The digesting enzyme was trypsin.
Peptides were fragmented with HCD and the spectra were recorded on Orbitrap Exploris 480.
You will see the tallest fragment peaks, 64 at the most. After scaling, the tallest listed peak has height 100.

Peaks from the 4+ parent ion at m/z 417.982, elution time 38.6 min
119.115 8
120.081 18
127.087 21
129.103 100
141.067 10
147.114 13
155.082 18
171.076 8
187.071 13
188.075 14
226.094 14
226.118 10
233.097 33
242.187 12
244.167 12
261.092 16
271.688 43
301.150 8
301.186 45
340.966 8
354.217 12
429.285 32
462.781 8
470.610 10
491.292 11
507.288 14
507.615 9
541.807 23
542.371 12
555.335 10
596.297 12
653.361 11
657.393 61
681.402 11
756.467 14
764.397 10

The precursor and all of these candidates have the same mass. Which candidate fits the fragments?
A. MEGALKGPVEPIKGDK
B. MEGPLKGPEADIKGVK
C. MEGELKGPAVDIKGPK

C, namely MEGELKGPAVDIKGPK.

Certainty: confident
Marked peaks:
| m/z | ion |
|---|---|
| 127.087 | int. GP-28 |
| 129.103 | y1-18 |
| 147.114 | y1 |
| 155.082 | int. GP |
| 187.071 | int. EG |
| 226.118 | int. GPA |
| 233.097 | a2 |
| 242.187 | int. LK |
| 244.167 | y2 |
| 261.092 | b2 |
| 271.688 | y5^2+ |
| 301.186 | y3 |
| 354.217 | int. KGPA |
| 429.285 | y4 |
| 462.781 | y9^2+ |
| 491.292 | y10^2+ |
| 542.371 | y5 |
| 555.335 | y11^2+ |
| 657.393 | y6 |
| 756.467 | y7 |